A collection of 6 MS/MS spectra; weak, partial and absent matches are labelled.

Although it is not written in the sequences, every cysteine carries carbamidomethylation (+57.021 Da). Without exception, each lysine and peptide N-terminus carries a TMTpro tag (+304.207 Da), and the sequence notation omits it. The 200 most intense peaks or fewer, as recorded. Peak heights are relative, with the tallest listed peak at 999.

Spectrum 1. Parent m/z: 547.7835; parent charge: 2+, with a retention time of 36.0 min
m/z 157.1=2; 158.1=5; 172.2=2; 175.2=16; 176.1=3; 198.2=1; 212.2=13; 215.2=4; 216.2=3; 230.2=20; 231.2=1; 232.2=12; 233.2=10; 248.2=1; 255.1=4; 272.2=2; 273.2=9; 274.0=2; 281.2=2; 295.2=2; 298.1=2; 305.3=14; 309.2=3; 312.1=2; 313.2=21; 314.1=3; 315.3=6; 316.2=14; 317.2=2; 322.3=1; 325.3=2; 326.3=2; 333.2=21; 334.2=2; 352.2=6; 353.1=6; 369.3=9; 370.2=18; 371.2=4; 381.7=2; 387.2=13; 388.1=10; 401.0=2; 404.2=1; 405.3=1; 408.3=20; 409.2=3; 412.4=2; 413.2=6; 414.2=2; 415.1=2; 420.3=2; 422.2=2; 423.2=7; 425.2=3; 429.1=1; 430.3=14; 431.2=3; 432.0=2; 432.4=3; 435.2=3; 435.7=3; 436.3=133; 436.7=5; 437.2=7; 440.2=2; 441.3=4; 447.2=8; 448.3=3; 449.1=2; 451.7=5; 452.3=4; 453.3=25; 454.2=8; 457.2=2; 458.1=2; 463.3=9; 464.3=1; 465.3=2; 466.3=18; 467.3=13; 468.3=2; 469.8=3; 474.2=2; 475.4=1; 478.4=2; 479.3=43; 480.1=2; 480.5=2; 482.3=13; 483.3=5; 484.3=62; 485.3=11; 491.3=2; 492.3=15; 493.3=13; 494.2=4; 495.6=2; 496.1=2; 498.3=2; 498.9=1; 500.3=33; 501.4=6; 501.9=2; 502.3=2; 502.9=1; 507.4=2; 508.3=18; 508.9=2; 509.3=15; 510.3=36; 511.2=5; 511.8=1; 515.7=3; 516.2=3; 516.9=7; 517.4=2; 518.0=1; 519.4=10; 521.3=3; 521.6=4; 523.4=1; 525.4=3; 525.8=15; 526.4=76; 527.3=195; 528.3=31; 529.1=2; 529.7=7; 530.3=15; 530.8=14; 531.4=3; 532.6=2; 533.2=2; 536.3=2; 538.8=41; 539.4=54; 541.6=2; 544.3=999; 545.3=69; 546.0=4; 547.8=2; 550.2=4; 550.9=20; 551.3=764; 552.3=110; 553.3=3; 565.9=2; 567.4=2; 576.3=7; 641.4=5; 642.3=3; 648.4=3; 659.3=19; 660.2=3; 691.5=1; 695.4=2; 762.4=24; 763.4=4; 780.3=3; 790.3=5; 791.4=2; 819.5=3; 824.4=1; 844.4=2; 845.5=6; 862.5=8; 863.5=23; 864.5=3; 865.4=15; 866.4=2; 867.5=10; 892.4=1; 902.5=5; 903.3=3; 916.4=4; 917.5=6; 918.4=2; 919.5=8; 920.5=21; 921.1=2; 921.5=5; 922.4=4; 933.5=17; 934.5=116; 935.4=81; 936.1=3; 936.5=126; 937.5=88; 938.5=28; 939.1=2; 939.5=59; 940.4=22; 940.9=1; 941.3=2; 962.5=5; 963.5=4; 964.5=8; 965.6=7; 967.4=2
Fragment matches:
y_3 333.2
b_1 436.3
y_5-H2O 526.4
y_5-NH3 527.3
y_5-NH3 13C 528.3
precursor-H2O++ 538.8
y_5 544.3
y_5 13C 545.3
b_2 551.3
b_2 13C 552.3
b_4 762.4
b_4 13C 763.4
b_5 863.5
b_5 13C 864.5
b_6 920.5
Putative peptide: MDPNTGR [70%]; or something else [30%]

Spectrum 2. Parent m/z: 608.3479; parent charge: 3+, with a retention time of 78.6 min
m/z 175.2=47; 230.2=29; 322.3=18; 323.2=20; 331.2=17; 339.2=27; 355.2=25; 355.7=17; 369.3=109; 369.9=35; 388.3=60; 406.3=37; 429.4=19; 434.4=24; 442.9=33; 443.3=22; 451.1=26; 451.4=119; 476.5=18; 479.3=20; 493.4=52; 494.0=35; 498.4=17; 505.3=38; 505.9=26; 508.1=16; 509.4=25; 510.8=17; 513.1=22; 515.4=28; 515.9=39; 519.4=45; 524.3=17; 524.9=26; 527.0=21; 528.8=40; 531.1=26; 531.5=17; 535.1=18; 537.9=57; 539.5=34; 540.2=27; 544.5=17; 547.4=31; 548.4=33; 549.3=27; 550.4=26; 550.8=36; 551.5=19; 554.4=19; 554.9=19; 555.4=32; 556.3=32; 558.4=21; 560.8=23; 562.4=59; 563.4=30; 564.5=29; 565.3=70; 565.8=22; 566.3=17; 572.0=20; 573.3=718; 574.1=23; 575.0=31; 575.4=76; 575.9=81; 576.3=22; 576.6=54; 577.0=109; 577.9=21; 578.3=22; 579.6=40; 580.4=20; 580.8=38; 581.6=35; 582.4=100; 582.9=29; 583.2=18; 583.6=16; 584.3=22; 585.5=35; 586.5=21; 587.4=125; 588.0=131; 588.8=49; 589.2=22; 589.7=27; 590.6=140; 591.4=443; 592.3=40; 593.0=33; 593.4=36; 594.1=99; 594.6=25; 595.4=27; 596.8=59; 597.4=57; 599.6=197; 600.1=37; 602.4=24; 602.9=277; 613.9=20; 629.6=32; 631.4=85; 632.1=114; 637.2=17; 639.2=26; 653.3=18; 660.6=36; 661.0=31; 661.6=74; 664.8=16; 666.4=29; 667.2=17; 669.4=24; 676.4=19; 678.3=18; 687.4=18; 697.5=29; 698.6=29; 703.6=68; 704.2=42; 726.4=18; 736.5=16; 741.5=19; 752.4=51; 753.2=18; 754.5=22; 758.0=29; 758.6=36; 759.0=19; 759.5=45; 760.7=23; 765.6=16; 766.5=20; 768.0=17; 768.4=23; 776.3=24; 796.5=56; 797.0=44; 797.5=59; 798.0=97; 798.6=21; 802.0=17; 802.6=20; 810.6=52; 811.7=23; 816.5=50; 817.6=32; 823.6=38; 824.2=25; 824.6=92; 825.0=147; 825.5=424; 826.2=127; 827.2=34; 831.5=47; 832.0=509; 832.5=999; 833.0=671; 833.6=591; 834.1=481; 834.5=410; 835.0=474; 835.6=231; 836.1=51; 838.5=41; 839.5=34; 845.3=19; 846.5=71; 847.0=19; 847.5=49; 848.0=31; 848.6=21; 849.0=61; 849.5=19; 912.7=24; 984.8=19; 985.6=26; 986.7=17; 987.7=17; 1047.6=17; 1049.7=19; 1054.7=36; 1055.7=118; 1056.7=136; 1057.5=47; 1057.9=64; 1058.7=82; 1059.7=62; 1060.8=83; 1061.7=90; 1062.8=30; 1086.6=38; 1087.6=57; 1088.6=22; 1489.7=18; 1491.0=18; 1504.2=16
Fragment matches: no assignments
Putative peptide: no peptide assigned

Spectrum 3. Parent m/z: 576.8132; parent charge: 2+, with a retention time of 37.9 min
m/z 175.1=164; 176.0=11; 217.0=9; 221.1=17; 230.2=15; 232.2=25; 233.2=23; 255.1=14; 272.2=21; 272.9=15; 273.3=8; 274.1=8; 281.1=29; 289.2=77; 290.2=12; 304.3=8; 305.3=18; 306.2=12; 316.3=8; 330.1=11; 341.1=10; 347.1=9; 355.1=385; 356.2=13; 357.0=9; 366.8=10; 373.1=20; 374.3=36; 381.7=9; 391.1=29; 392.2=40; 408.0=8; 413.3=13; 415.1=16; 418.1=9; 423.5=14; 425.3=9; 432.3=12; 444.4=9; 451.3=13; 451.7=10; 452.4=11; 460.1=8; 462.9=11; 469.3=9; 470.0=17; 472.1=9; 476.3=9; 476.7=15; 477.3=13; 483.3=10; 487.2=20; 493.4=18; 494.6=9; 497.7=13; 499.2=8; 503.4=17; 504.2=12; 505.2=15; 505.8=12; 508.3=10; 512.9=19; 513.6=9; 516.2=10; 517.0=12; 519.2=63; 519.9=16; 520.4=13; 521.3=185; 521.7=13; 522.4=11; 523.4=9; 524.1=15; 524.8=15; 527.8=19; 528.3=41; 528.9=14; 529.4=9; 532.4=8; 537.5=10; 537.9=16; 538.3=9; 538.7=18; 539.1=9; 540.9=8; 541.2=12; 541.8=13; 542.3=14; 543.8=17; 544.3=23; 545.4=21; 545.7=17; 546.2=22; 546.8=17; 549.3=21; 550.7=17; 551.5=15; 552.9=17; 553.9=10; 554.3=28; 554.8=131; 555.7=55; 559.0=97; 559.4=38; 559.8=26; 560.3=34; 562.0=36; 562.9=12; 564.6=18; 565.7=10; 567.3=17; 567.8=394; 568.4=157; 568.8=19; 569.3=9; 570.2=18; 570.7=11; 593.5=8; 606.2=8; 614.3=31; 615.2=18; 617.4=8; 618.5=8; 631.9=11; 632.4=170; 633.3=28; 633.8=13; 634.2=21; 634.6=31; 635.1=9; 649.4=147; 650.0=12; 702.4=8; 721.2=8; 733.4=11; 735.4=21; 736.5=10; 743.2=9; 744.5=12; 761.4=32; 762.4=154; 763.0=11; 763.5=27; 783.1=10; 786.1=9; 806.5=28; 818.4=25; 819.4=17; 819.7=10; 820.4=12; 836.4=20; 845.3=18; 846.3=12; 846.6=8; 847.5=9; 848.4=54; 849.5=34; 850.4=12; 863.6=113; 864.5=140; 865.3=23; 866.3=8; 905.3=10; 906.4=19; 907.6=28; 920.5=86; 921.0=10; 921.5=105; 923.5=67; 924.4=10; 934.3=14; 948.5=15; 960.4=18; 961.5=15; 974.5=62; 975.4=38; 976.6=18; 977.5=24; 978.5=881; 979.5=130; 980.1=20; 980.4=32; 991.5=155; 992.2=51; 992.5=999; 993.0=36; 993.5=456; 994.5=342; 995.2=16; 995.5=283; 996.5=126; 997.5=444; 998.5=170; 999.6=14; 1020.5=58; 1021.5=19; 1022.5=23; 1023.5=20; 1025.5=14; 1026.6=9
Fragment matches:
y_1 175.1
y_2-H2O 272.2
y_3-NH3 374.3
y_3 391.1
b_1 392.2
b_2 521.3
precursor-H2O++ 567.8
y_5-H2O 614.3
y_5 or b_3-NH3 632.4
b_3 649.4
y_6 761.4
b_4 762.4
b_5 863.6
b_6 978.5
b_6 13C 979.5
Putative peptide: SEQLTDR [85%]; or something else [15%]
Modified residues: only the fixed ones | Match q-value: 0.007

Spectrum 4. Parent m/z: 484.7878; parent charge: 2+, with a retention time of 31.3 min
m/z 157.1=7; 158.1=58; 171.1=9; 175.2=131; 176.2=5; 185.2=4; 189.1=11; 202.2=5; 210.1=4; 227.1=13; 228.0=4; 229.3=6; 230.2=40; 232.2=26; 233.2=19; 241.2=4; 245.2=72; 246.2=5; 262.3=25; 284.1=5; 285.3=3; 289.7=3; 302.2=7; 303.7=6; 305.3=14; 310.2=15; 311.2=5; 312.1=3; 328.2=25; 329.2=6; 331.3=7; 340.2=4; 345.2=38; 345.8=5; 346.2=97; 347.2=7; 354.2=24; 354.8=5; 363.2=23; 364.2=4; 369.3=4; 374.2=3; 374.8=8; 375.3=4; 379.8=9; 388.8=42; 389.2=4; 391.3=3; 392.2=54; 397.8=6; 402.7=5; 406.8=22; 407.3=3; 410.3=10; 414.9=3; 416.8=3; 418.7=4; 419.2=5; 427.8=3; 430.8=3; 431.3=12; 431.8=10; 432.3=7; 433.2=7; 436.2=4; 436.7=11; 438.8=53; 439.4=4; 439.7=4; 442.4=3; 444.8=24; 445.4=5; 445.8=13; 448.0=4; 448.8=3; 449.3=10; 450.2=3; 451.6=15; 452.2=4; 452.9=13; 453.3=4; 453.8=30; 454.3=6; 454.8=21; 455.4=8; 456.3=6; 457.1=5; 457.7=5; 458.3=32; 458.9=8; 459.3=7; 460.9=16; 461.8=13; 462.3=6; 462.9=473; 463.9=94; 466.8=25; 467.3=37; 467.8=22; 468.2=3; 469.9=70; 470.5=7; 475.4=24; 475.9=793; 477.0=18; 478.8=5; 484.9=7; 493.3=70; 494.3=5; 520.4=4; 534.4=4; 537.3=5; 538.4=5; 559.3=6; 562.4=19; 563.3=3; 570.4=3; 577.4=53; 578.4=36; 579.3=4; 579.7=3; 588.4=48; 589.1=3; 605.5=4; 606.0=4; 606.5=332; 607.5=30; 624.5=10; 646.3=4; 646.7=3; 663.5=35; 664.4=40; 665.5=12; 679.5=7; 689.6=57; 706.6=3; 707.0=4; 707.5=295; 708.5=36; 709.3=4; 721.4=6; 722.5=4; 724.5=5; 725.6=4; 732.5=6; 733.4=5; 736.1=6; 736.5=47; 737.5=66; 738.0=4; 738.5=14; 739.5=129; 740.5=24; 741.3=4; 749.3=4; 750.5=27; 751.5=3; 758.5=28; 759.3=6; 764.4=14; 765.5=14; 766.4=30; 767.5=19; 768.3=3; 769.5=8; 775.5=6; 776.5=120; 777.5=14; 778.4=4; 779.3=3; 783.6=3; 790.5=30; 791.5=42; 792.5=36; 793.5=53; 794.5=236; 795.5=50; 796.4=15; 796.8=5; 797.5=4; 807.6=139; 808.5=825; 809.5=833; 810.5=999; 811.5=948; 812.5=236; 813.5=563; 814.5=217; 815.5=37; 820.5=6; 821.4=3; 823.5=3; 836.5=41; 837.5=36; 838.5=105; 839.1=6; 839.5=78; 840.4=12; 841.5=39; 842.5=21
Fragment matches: no assignments
Putative peptide: not identified

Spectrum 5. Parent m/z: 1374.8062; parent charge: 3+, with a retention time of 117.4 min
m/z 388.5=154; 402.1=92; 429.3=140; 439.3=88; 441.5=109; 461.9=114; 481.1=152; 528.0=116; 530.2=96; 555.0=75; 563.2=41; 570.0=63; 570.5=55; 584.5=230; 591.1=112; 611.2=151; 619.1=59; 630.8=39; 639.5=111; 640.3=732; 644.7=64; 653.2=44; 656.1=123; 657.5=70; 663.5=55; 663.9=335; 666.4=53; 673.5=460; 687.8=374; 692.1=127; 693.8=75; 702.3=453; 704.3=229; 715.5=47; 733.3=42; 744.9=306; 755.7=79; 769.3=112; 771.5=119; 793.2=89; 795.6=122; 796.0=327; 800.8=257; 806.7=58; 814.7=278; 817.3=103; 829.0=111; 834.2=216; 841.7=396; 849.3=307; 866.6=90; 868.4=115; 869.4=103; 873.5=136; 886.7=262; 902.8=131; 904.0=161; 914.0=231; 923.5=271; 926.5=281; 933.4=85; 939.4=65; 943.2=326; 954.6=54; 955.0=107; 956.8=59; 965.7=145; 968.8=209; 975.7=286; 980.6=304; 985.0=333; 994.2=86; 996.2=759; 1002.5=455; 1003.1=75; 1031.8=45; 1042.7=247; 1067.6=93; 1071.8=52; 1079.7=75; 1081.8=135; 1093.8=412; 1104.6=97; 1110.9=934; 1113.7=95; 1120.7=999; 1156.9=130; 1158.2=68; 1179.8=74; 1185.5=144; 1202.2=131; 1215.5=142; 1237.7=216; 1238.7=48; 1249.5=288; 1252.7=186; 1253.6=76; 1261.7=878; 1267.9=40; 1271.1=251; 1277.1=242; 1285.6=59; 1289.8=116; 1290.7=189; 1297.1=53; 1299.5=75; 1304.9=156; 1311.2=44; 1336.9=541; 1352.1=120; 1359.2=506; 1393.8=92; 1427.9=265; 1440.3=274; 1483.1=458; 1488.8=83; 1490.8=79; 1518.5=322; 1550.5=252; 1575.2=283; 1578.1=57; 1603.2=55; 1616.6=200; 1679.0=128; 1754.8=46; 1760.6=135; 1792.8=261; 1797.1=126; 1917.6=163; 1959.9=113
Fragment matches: no assignments
Putative peptide: no confident match

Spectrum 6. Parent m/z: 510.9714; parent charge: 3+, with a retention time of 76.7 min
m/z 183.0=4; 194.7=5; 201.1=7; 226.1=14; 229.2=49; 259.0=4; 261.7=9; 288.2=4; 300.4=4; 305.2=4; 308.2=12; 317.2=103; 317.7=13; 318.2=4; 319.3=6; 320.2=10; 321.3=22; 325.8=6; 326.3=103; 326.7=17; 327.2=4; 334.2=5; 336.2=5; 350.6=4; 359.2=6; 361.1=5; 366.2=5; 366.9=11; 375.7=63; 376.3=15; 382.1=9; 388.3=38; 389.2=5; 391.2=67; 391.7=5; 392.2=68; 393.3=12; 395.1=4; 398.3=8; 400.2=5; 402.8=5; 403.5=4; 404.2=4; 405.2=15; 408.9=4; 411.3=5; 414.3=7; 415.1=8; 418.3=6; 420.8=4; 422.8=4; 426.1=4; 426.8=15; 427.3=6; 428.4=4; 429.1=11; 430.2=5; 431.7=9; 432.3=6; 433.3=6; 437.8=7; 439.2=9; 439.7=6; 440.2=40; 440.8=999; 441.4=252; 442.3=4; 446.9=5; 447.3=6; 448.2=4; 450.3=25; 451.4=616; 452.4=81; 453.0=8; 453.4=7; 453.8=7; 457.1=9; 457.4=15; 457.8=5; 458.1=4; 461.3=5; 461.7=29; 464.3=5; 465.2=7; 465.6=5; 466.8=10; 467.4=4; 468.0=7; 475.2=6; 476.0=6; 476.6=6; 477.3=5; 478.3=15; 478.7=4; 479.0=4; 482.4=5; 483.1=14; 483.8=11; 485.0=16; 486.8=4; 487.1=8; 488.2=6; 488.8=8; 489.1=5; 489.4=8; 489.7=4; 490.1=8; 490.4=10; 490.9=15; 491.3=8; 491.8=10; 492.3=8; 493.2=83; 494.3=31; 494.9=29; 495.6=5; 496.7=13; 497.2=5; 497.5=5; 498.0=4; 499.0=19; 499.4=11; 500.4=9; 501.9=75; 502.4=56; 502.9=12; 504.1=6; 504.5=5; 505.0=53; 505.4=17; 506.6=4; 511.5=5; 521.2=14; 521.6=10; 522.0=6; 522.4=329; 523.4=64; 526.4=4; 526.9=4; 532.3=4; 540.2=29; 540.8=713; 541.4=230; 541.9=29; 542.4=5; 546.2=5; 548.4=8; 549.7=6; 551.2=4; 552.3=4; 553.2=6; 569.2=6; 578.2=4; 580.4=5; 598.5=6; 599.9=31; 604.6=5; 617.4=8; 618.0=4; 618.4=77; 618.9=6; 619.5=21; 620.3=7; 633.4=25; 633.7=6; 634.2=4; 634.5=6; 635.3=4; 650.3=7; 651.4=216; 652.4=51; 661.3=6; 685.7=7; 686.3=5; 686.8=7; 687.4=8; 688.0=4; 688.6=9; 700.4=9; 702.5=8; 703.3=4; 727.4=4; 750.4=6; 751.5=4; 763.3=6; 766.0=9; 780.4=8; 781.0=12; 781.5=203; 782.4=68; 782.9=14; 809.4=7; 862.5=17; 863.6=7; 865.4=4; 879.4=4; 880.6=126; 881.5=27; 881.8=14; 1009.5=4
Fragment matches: no assignments
Putative peptide: none found

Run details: Organism: Homo sapiens. The sample: material: cultured cells; extract: OOPS interface (RNA-bound proteins); mixed conditions: mesothelioma patient-derived cell lines 7T, 8T, 13T and healthy primary control cells. The proteins were cleaved with trypsin. Measured on Orbitrap Fusion Lumos (CID). The fragment scans are low resolution (about ±0.5 m/z).